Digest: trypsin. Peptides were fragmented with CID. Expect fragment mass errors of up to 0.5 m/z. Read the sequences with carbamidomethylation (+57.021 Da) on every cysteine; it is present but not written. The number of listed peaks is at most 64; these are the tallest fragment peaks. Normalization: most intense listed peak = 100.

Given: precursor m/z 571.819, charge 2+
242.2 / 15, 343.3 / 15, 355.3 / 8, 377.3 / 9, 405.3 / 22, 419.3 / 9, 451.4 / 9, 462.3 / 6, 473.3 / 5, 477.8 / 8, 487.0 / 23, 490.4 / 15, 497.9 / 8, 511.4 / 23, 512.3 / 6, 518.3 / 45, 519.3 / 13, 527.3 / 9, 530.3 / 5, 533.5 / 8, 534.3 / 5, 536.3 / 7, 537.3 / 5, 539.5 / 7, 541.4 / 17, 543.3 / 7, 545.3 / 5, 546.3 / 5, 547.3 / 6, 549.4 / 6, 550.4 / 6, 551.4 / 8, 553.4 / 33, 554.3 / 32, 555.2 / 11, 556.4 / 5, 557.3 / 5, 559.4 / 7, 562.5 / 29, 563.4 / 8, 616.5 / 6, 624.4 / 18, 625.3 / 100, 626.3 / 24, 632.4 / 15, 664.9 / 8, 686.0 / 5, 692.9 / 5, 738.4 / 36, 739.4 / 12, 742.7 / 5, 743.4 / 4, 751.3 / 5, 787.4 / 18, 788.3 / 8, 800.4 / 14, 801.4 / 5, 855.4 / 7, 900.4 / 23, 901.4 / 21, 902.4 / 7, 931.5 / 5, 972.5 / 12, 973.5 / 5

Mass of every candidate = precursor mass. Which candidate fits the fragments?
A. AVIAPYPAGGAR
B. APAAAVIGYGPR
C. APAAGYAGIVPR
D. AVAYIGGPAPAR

It's D: AVAYIGGPAPAR.

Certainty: firm
Peak identities: 242.2 b3; 343.3 y3; 377.3 a4; 405.3 b4; 451.4 y9^2; 487.0 y10^2; 490.4 a5; 511.4 y5; 512.3 y5 13C; 518.3 b5; 519.3 b5 13C; 536.3 y11^2; 547.3 a6; 551.4 y6-NH3; 625.3 y7; 626.3 y7 13C; 632.4 b7; 738.4 y8; 739.4 y8 13C; 800.4 b9; 801.4 b9 13C; 972.5 y10; 973.5 y10 13C